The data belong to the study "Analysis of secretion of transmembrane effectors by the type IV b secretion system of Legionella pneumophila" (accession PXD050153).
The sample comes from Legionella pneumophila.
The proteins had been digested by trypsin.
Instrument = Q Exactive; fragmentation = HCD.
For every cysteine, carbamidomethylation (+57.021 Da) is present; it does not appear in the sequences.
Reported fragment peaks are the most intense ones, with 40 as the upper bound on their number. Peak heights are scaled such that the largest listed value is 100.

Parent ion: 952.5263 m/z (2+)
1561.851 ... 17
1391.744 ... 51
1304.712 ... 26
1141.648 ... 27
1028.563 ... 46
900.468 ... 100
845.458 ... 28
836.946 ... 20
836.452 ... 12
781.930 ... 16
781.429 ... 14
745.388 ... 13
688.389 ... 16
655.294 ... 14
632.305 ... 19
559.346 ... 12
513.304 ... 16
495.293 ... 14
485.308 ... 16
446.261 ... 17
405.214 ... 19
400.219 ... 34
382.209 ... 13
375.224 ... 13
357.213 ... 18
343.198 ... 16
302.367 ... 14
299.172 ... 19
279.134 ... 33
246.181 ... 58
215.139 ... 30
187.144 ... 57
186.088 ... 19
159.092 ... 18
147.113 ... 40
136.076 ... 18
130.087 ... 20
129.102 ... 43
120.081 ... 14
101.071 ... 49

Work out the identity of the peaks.
147.113 y1, 246.181 y2, 375.224 y3, 446.261 y4, 559.346 y5, 688.389 y6, 900.468 y8, 1028.563 y9, 1141.648 y10, 1304.712 y11, 1391.744 y12, 1561.851 y14, 781.429 y14^2, 845.458 y15^2, 215.139 b2, 343.198 b3, 400.219 b4, 513.304 b5, 129.102 y1-18, 130.087 y1-17, 357.213 y3-18, 836.452 y15-18^2, 836.946 y15-17^2, 382.209 b4-18, 495.293 b5-18, 745.388 b7-18, 187.144 a2, 485.308 a5, 186.088 QG internal, 299.172 LQG internal, 655.294 PDELAQ(deam) internal, 101.071 immonium Q, 136.076 immonium Y, 781.930 y14^2 M+1

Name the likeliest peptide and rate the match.
TLQGLSYLKPDELAQ(deam)VK
Chance of being right: 99%
Other candidates: -

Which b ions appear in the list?
b2, b3, b4 and b5.